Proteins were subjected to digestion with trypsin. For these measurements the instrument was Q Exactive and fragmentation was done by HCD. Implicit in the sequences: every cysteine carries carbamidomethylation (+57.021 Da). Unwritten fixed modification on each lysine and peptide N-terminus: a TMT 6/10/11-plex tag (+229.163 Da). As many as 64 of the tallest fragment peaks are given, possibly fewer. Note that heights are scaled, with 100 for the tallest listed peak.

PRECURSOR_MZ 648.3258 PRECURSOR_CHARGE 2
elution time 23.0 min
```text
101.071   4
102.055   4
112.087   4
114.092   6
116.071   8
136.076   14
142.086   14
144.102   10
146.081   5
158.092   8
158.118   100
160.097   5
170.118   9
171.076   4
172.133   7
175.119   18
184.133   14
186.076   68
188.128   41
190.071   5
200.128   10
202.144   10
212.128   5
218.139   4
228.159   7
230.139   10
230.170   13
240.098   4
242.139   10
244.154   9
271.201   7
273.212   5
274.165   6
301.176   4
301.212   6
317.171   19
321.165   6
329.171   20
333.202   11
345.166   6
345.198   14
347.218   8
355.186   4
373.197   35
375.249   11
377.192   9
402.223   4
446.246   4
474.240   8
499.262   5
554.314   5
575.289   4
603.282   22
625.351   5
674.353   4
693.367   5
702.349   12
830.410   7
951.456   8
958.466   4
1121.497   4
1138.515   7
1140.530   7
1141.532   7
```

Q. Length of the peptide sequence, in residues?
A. Residue count: 8.

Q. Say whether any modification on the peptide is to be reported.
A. The answer is no.

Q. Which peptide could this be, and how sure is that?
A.
1) DEEVQQYR	99%

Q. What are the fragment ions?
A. 101.071 [Imm-Q], 102.055 [Imm-E], 112.087 [Imm-R-NH3], 136.076 [Imm-Y], 158.092 [y1-NH3], 175.119 [y1], 230.170 [cleaved tag], 345.198 [b1], 446.246 [a2], 474.240 [b2], 575.289 [a3], 603.282 [b3], 674.353 [a4], 693.367 [y5], 702.349 [b4], 830.410 [b5], 951.456 [y7], 958.466 [b6]

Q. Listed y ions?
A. y1, y5 and y7.

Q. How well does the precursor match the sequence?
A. Calculation gives m/z 648.3251, hence an error of +1.1 ppm.

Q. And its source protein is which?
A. Syncoilin (Sync, Q9EPM5), residues 393 to 400.

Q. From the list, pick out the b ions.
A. b1, b2, b3, b4, b5 and b6.